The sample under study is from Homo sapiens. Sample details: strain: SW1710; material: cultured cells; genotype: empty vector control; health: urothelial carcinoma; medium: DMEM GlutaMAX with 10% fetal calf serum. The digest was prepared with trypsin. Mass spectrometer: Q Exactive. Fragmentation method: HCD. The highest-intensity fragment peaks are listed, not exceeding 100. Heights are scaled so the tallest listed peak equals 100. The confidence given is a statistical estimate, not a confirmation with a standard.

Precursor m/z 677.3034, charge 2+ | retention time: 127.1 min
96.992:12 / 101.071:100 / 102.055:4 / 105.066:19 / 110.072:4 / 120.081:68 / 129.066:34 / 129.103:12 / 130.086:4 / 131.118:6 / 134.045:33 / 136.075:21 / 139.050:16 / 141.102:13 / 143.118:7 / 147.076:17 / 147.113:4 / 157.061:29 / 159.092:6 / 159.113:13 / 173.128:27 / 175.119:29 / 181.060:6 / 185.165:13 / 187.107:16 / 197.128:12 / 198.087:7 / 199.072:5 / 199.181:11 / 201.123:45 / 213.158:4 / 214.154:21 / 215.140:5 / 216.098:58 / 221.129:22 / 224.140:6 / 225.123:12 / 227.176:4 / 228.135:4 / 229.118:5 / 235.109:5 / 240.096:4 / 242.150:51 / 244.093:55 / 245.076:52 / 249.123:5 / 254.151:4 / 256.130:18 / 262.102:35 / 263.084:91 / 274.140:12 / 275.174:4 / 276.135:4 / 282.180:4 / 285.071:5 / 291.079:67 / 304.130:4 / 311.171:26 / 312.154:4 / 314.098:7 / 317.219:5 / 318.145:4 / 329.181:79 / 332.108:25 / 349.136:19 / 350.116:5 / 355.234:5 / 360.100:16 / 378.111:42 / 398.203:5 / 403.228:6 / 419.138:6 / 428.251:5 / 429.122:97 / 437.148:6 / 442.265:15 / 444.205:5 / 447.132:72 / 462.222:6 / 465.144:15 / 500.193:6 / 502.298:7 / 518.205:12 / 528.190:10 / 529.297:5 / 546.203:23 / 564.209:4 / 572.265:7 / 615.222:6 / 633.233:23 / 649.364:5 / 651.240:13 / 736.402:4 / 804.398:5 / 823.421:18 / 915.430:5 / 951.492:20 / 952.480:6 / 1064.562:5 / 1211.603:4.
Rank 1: C(pyrocam)FSSVSLQLSQD [more likely than not, 75%]
Assigned peaks: {"immonium Q": 101.071, "a2": 263.084, "internal SLQ": 329.181, "b4-H2O": 447.132, "immonium F": 120.081, "b2": 291.079, "y2-H2O": 244.093, "y2-NH3": 245.076, "b3": 378.111, "y2": 262.102, "y1": 134.045, "internal SLQ-H2O": 311.171, "y3-NH3": 332.108, "b6-H2O": 633.233, "b5-H2O": 546.203, "y3": 349.136, "internal SSV-H2O": 256.130, "b3-H2O": 360.100, "b4": 465.144, "internal SLQL": 442.265, "b6": 651.240, "internal SSV": 274.140, "y5-H2O": 572.265, "a4": 437.148, "y4": 462.222, "a3": 350.116, "internal LQL": 355.234, "internal VSLQ": 428.251, "y4-H2O": 444.205, "b5": 564.209}